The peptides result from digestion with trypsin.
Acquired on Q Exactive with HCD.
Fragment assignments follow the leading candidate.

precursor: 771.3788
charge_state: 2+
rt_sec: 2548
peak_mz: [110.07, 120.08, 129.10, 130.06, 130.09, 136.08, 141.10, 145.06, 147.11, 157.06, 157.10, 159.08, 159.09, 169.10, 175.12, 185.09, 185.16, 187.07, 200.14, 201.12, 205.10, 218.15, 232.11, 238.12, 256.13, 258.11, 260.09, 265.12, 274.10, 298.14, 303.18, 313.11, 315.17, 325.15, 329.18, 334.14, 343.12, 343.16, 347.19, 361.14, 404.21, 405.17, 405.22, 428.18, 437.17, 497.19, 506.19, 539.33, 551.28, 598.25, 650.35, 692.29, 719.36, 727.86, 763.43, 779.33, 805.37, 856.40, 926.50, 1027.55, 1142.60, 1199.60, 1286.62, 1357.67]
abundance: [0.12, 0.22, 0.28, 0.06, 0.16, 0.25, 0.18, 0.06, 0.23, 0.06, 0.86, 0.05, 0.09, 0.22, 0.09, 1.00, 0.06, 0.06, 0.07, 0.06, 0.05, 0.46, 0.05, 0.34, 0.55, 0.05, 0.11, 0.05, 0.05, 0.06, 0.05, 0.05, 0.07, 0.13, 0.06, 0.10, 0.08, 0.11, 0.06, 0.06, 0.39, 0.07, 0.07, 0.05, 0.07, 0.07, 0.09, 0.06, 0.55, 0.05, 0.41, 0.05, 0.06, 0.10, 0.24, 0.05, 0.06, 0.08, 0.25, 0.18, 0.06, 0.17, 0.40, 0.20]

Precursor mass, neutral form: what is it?
1540.743 Da; that is (m/z − 1.00728) times 2.

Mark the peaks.
147.11 (y1), 218.15 (y2), 347.19 (y3), 404.21 (y4), 551.28 (y5), 650.35 (y6), 763.43 (y7), 926.50 (y8), 1027.55 (y9), 1199.60 (y10), 1286.62 (y11), 1357.67 (y12), 727.86 (y13²⁺), 185.09 (b2), 256.13 (b3), 343.16 (b4), 779.33 (b7), 129.10 (y1-H2O), 130.09 (y1-NH3), 200.14 (y2-H2O), 201.12 (y2-NH3), 329.18 (y3-H2O), 238.12 (b3-H2O), 325.15 (b4-H2O), 598.25 (b6-H2O), 157.10 (a2), 315.17 (a4), 141.10 (int PA-CO), 159.08 (int AS), 169.10 (int PA), 187.07 (int GE), 205.10 (int FG), 258.11 (int GEA), 260.09 (int SD(+57.02)), 265.12 (int TY), 274.10 (int D(+57.02)T), 334.14 (int FGE), 343.12 (int SD(+57.02)T-H2O), 361.14 (int SD(+57.02)T), 428.18 (int PASD(+57.02)), 437.17 (int D(+57.02)TY), 692.29 (int PASD(+57.02)TY), 120.08 (imm F), 136.08 (imm Y)

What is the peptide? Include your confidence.
  SPASD(+57.02)TYIVFGEAK (highly likely, 90%)

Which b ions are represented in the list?
b2, b3, b4 and b7.

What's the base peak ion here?
You are looking at b2 at m/z 185.09, which corresponds to the first 2 residues (SP), charge 1+.